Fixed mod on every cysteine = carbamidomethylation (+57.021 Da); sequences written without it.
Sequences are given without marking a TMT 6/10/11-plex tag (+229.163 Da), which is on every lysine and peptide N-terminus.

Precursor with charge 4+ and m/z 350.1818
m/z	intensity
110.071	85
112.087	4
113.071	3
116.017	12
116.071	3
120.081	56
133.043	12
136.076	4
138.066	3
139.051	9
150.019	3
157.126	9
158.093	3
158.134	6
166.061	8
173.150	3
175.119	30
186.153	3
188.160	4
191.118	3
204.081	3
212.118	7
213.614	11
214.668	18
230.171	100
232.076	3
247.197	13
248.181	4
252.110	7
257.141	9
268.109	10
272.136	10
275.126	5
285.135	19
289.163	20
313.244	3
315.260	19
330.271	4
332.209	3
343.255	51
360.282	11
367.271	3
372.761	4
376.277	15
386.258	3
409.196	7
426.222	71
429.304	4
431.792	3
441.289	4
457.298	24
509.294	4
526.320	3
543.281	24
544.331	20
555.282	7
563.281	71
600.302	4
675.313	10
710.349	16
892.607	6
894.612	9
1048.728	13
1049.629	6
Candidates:
  LNCAFHHNR: confident, 99%
Molecular formula: C57[13C]4H93N20[15N]O15S | Calculated monoisotopic mass: 1396.6985 Da | Cleavages seen: 7 of 8 | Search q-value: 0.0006 | Neutral mass: 1396.698 Da | Order not shown by the fragments: C3-A4
Peaks accounted for: 230.171 is intact tag, 110.071 is imm H, 563.281 is y4, 426.222 is y3, 120.081 is imm F, 343.255 is b1, 175.119 is y1, 457.298 is b2, 289.163 is y2, 315.260 is a1, 285.135 is internal FH, 710.349 is y5, 133.043 is imm C(cam), 213.614 is y3^2, 272.136 is y2-NH3, 257.141 is internal FH-CO, 555.282 is b7^2, 409.196 is y3-NH3, 252.110 is internal HN, 275.126 is internal HH, 429.304 is a2, 112.087 is imm R-NH3, 600.302 is b3-NH3, 204.081 is internal CA-CO, 232.076 is internal CA, 158.093 is y1-NH3

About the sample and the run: The sample is from Homo sapiens. Recorded for this sample: strain: iPSC line with NKX2-1 GFP and SFTPC tdTomato reporters; material: iPSC-derived alveolar epithelial type 2 cells; genotype: doxycycline-inducible KRAS G12D in AAVS1; extract: whole proteome; tmt mix: doxycycline vs vehicle. Protein cleavage by trypsin. Recorded on Q Exactive HF-X. Fragments with a clear isotope pattern were recalculated as singly charged ions.